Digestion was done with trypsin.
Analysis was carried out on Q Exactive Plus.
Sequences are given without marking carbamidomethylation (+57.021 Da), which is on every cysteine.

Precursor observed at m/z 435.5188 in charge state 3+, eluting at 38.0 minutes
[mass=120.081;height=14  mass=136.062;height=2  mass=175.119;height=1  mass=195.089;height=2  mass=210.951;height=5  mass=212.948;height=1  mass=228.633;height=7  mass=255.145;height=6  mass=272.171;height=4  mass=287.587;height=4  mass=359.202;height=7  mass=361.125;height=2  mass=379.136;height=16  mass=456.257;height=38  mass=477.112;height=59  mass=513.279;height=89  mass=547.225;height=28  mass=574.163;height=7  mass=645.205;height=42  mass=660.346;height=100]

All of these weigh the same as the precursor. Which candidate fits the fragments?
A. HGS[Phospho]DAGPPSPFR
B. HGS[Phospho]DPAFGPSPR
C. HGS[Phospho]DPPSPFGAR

Candidate B: HGS[Phospho]DPAFGPSPR.

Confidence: 0.99
Explained peaks: 175.119 -> y1, 272.171 -> y2, 359.202 -> y3, 456.257 -> y4, 228.633 -> y4++, 513.279 -> y5, 660.346 -> y6, 195.089 -> b2, 477.112 -> b4, 574.163 -> b5, 287.587 -> b5++, 645.205 -> b6, 255.145 -> y2-NH3, 379.136 -> b4-H3PO4, 547.225 -> b6-H3PO4, 120.081 -> immonium F